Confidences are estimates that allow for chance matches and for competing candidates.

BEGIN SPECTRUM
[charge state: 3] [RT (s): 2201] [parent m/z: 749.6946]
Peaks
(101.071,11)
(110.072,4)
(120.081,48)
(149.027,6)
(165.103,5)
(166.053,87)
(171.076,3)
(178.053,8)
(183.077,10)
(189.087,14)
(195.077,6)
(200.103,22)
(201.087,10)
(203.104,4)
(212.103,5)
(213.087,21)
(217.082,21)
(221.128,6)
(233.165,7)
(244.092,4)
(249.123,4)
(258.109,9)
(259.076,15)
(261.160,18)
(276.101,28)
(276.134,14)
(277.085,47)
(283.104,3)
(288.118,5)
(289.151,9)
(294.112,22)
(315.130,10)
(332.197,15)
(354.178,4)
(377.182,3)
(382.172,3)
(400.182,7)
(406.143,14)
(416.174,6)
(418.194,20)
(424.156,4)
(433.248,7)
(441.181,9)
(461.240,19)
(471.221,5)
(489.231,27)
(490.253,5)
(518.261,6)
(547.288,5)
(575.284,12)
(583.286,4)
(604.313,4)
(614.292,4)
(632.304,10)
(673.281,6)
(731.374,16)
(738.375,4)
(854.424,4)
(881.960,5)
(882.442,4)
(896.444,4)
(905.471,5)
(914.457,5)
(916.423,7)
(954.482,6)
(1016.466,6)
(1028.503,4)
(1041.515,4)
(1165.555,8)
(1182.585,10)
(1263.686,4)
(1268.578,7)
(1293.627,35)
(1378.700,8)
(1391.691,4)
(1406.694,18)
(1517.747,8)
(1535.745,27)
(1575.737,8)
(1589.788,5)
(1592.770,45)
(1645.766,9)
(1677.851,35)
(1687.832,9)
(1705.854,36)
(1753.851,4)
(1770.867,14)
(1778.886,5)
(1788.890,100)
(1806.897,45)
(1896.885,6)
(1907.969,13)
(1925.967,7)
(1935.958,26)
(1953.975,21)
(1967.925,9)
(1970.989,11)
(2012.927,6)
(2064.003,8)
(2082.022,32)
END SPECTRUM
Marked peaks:
166.053: y1 +M[Oxidation]
294.112: y2 +Q
441.181: y3 +F
200.103: b2 +AQ
315.130: b3 +D
416.174: b4 +T
673.281: b6 +QE
914.457: b8 +KL
1028.503: b9 +N
1165.555: b10 +H
583.286: b10++
1293.627: b11 +Q
1406.694: b12 +L
1535.745: b13 +E
1592.770: b14 +G
1705.854: b15 +L
1806.897: b16 +T
1953.975: b17 +F
2082.022: b18 +Q
1041.515: b18++
276.101: y2-H2O
277.085: y2-NH3
377.182: y3-CH4SO
424.156: y3-NH3
183.077: b2-NH3
896.444: b8-H2O
1517.747: b13-H2O
1575.737: b14-NH3
1687.832: b15-H2O
1788.890: b16-H2O
1935.958: b17-H2O
2064.003: b18-H2O
1378.700: a12
1677.851: a15
1925.967: a17
189.087: internal DT-CO
217.082: internal DT
221.128: internal TF-CO
244.092: internal QD
249.123: internal TF
258.109: internal QE
276.134: internal FQ
101.071: Q immonium
110.072: H immonium
120.081: F immonium
Top hit: AQDTQEKLNHQLEGLTFQM[Oxidation] [0.99]
Modifications: oxidation on M19
Monoisotopic mass: 2246.0637 Da
Precursor error: -0.8 ppm
Matched intensity: 66%
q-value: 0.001
Protein: Apolipoprotein A-IV (APOA4, P06727)
Species: Homo sapiens
Order not fixed by the main ion series: A1-Q2, Q5-E6, K7-L8

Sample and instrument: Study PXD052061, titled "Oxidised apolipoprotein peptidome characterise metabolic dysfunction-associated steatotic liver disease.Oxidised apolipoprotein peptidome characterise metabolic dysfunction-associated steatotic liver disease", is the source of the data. Species: Homo sapiens. Protease treatment was omitted before the peptides were measured. Instrument = Q Exactive.